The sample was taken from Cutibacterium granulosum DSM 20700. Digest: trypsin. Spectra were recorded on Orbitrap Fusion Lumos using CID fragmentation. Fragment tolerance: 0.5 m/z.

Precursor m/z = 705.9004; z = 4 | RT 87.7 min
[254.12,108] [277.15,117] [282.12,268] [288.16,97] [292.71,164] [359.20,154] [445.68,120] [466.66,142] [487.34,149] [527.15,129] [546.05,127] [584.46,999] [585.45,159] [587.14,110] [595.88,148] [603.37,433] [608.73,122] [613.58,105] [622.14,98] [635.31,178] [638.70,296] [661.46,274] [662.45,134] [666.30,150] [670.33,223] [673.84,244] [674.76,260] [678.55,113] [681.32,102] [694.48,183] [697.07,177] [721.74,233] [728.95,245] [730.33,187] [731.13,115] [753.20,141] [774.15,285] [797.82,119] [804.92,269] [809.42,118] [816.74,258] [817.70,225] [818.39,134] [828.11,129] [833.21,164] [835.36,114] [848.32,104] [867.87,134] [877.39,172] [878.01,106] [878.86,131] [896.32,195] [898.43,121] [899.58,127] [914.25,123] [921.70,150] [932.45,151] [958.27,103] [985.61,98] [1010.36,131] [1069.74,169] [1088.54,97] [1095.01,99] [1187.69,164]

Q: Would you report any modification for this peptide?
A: Yes, the following: cyclisation to pyroglutamate on the N-terminus.

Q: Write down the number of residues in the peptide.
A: 28 amino acid residues.

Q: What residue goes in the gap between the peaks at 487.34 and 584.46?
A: A gap of 97.12 fits proline (P), residue mass 97.05.

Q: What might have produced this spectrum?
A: {"(-17.03)-QAVEADVHVVGVSSLAAGHLTLVPALRK": "99%"}

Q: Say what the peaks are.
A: 254.12 = a3 | 282.12 = b3 | 487.34 = y4 | 584.46 = y5 | 585.45 = y5 13C | 603.37 = y11++ | 681.32 = b14++ | 774.15 = y15++ | 833.21 = b8 | 932.45 = b9 | 1069.74 = b22++ | 1088.54 = b11 | 1187.69 = b12